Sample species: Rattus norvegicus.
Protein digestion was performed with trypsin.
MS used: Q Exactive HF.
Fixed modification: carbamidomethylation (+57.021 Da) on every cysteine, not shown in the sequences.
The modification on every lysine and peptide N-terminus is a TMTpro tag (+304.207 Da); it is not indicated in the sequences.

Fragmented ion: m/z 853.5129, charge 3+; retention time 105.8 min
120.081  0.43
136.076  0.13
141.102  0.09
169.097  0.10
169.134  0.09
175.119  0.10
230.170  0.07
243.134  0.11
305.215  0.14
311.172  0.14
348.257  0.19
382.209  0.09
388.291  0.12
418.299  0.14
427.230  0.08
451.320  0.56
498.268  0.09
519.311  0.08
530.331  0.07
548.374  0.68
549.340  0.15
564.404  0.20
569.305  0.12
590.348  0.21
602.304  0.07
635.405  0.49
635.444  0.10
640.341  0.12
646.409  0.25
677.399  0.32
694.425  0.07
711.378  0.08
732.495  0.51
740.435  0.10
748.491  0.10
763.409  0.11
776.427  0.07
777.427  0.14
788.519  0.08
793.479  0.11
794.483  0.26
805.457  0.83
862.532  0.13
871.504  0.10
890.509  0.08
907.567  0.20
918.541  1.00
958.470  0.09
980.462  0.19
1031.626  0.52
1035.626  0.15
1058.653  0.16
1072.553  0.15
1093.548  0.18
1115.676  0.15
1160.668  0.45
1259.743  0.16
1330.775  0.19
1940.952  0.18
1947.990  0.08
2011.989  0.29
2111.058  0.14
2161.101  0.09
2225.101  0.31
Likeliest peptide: MIQQLLEVAIGPVNISPK - very high, 98%
Monoisotopic mass: 2557.5163 Da
Error: +0.2 ppm
Intensity explained: 48%
Assigned peaks:
243.134: internal LE
305.215: tag ion
311.172: internal PVN
451.320: y1
548.374: y2
549.340: b2
635.405: y3
677.399: b3
748.491: y4
805.457: b4
862.532: y5
918.541: b5
1031.626: b6
1058.653: y7
1115.676: y8
1160.668: b7
1259.743: b8
1330.775: b9
Further peaks fit a co-eluting peptide: IVEFLQSFDEITAM(+15.99)TGDGVNDAPALK/4 at m/z 852.20, with y2 564.404, y3 635.444, b3 646.409, y4 732.495, b4 793.479